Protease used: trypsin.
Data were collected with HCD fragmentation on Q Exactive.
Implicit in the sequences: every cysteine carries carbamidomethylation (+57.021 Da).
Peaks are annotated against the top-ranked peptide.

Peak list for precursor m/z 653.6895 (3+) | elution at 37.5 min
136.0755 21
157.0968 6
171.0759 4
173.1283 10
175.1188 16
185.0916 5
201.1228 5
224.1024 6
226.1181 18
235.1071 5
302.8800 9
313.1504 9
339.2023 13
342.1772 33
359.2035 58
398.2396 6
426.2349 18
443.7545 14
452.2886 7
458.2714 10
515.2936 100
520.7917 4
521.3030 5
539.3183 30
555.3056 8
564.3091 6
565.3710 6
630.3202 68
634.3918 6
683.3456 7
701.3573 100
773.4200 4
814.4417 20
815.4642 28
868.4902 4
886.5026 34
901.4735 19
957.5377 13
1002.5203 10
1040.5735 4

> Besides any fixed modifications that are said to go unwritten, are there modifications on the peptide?
Nope.

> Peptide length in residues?
Peptide length = 19 residues.

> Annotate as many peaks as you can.
175.12 y1+ +R | 359.20 y3+ +PS | 458.27 y4+ +V | 515.29 y5+ +G | 630.32 y6+ +D | 701.36 y7+ +A | 814.44 y8+ +L | 901.47 y9+ +S | 1002.52 y10+ +T | 185.09 b2+ +SP | 313.15 b3+ +Q | 426.23 b4+ +L | 539.32 b5+ +L | 815.46 b7+ +IY | 886.50 b8+ +A | 957.54 b9+ +A | 342.18 y3-NH3+ | 683.35 y7-H2O+ | 521.30 b5-H2O+ | 634.39 b6-H2O+ | 868.49 b8-H2O+ | 1040.57 b10-H2O+ | 157.10 a2+ | 398.24 a4+ | 173.13 internal SL-CO | 201.12 internal SL | 226.12 internal PQ | 235.11 internal YA | 339.20 internal PQL | 452.29 internal PQLL | 565.37 internal PQLLI | 136.08 immonium Y

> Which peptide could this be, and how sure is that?
SPQLLIYAATSLADGVPSR
Estimated confidence: high, 99%
Alternatives: none found

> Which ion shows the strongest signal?
The annotation at m/z 515.2936 is y5+, which stands for the last 5 residues (GVPSR), charge 1+.

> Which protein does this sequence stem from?
Immunoglobulin kappa variable 12-98 (Igkv12-98, A0A0G2JGF9), residues 63 to 81.

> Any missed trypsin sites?
None present.

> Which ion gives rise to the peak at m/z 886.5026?
The m/z 886.5026 peak is b8+, meaning the first 8 residues (SPQLLIYA), charge 1+.